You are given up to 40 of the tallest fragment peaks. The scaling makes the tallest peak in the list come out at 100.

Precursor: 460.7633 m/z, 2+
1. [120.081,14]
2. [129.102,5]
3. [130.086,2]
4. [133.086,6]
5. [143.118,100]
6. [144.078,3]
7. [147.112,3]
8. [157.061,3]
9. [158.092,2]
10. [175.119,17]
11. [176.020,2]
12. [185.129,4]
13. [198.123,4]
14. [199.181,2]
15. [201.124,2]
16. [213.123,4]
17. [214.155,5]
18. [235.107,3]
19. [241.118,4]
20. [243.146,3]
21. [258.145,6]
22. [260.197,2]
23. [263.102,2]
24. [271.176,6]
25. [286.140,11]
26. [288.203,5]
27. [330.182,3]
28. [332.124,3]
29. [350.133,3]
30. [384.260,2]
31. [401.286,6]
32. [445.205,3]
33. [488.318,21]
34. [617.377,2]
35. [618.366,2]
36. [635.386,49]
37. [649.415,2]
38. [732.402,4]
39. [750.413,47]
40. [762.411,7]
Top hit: [+57.0215]-LDFSLIR, 0.85 or something else, 0.15
Modifications: carbamidomethylation on the N-terminus
Error: -0.7 ppm
Intensity explained: 82%
Bond coverage: 6 of 6
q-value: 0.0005
Protein match: Bifunctional purine biosynthesis protein ATIC (ATIC, F7C555)
Protein positions: 91-97
Measured neutral mass: 919.512 Da
Ion assignments: Imm-F 120.081, a1 143.118, y1-NH3 158.092, y1 175.119, internal SL 201.124, internal FS 235.107, a2 258.145, internal DF 263.102, y2-NH3 271.176, b2 286.140, y2 288.203, internal DFS-H2O 332.124, internal DFS 350.133, y3-NH3 384.260, y3 401.286, y4 488.318, y5-H2O 617.377, y5 635.386, y6-H2O 732.402, y6 750.413

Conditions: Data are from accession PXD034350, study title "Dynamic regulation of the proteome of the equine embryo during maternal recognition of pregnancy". Organism(s): Equus caballus. Sample conditions: material: embryo (conceptus). Proteins were proteolysed with trypsin. Instrument: Q Exactive HF (fragmentation by HCD).